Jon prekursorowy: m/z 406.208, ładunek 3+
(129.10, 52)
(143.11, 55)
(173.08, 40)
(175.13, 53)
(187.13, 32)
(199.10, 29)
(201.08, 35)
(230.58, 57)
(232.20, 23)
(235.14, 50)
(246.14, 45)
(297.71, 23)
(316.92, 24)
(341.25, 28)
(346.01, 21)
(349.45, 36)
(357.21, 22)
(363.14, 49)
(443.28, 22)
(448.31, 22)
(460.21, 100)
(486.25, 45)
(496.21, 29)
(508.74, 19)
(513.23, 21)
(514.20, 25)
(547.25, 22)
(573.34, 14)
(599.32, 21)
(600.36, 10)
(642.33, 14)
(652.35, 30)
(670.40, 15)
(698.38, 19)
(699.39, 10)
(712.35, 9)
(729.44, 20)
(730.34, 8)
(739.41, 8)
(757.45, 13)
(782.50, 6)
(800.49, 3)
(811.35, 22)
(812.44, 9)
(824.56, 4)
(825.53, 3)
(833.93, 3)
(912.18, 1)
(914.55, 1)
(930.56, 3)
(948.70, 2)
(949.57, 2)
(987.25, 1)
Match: SLREPSSPMGR, 0.99
Elemental formula: C49H85N17O17S | Calculated monoisotopic mass: 1215.6030 Da | Explained intensity: 46% | Backbone bonds with an ion: 8 of 10 | From protein: DENN domain-containing protein 4B (Dennd4b, Q3U1Y4) | Organism: Mus musculus | Precursor neutral mass: 1215.602 Da | Order not shown by the fragments: S1-L2, P5-S6
Fragment assignments: 460.21 (y4) | 230.58 (y4^2+) | 175.13 (y1) | 363.14 (y3) | 486.25 (b4) | 173.08 (a2) | 201.08 (b2) | 652.35 (b6-H2O) | 232.20 (y2) | 547.25 (y5) | 443.28 (y4-NH3) | 357.21 (b3) | 513.23 (b10-NH3^2+ or b10-H2O^2+) | 508.74 (y9^2+) | 670.40 (b6) | 757.45 (b7)

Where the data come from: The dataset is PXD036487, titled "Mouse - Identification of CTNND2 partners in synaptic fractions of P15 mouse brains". This one is from Mus musculus. Brain subcellular fractionation gave CHAPS-solubilised synaptic membranes; co-IP used anti-CTNND2 or IgG cross-linked to protein G magnetic beads; on-bead trypsin/LysC digestion; C18 StageTip desalting; LC-MS/MS on an Orbitrap Fusion. The enzyme used for digestion was trypsin. Acquisition: HCD on Orbitrap Fusion. Fragments were measured at unit resolution, so match them within 0.5 m/z.